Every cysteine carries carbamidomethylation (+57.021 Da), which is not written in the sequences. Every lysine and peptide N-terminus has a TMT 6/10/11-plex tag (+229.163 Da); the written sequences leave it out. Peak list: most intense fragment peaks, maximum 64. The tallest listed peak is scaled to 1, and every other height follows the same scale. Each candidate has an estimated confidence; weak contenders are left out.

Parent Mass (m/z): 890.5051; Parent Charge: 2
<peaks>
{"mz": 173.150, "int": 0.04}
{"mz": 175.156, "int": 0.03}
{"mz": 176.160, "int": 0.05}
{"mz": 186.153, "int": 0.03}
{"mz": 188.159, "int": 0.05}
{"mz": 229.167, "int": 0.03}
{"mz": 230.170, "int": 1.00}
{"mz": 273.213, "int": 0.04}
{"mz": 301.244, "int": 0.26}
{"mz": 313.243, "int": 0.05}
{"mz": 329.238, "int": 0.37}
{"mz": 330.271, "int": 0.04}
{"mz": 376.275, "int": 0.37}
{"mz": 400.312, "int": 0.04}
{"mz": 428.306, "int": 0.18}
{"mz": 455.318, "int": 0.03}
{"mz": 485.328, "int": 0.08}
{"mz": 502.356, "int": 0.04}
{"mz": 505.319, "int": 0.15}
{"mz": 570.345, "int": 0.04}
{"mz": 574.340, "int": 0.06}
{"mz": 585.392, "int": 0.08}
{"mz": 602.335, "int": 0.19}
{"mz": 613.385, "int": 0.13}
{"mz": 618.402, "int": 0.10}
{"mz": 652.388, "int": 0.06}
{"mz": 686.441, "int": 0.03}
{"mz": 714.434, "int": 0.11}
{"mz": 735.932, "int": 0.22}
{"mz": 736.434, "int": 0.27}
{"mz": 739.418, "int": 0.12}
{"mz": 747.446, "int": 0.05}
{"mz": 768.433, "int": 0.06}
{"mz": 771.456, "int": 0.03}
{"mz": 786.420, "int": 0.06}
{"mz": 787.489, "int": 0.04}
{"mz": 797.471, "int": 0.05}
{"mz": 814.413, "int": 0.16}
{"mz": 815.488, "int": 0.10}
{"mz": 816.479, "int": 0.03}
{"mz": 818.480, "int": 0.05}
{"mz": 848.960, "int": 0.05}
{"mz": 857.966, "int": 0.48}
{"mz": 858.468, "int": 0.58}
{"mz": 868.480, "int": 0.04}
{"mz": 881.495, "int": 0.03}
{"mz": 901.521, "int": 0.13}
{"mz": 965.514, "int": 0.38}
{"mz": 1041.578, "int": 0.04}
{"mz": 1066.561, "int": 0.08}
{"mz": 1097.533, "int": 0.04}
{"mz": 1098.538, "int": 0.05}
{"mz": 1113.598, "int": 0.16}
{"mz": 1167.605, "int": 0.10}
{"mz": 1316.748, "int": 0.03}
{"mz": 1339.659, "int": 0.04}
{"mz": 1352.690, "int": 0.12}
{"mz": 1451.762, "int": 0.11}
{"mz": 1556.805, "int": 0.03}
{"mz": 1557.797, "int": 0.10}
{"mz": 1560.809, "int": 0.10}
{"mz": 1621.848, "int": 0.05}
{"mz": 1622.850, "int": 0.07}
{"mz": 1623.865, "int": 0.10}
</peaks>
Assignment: VVGQTTPESFEK [probable, 90%]
Modified residues: only the fixed ones | Calculated monoisotopic mass: 1778.9820 Da | Error: +7.7 ppm | Source protein: A-kinase anchor protein 12 (AKAP12, Q02952) | Protein positions: 1111-1122 | Stretches of unproven order: P7-E8
Identified fragments: 230.170 -> cleaved tag | 301.244 -> a(1) | 329.238 -> b(1) | 376.275 -> y(1) | 400.312 -> a(2) | 428.306 -> b(2) | 485.328 -> b(3) | 505.319 -> y(2) | 585.392 -> a(4) | 613.385 -> b(4) | 652.388 -> y(3) | 686.441 -> a(5) | 714.434 -> b(5) | 739.418 -> y(4) | 787.489 -> a(6) | 797.471 -> b(6)-18 | 815.488 -> b(6) | 881.495 -> parent-18^2 | 965.514 -> y(6) | 1041.578 -> b(8) | 1066.561 -> y(7) | 1167.605 -> y(8) | 1352.690 -> y(10) | 1451.762 -> y(11)

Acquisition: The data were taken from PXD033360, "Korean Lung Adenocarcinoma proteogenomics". The sample derives from Homo sapiens. The proteins underwent trypsin digestion. Measured on Q Exactive (HCD).